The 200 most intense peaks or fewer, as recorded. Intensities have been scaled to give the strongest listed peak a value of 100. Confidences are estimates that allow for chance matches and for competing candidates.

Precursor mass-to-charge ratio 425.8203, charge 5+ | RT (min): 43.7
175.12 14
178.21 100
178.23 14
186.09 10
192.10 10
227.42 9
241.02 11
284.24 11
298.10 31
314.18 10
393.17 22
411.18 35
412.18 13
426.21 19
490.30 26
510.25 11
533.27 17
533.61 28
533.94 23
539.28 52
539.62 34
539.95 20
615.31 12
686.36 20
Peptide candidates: {"HC[Carbamidomethyl]LVTYRPDK[GG]NHTTIR": 0.90}
Modified residues: carbamidomethylation on C2 and a diglycine remnant of ubiquitin on K10 | Formula: C90H145N31O27S | Calculated monoisotopic mass: 2124.0647 Da | Precursor mass error: +0.2 ppm | Backbone bonds with an ion: 6 of 15 | Protein: E3 ubiquitin-protein ligase RFWD3 (RFWD3, Q6PCD5) | Protein positions: 649-664 | Species: Homo sapiens
Labelled peaks:
y1: 175.12
b2: 298.10
y5++: 314.18
b3-H2O: 393.17
b3: 411.18
b3 iso1: 412.18
y4: 490.30
b4: 510.25
y12+++: 539.28
y12+++ iso1: 539.62
y12+++ iso2: 539.95

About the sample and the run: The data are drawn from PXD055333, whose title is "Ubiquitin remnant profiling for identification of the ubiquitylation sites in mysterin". The biological source of the sample is Homo sapiens. The enzyme used for digestion was trypsin. The measurements used Orbitrap Fusion Lumos as the mass spectrometer and HCD for fragmentation.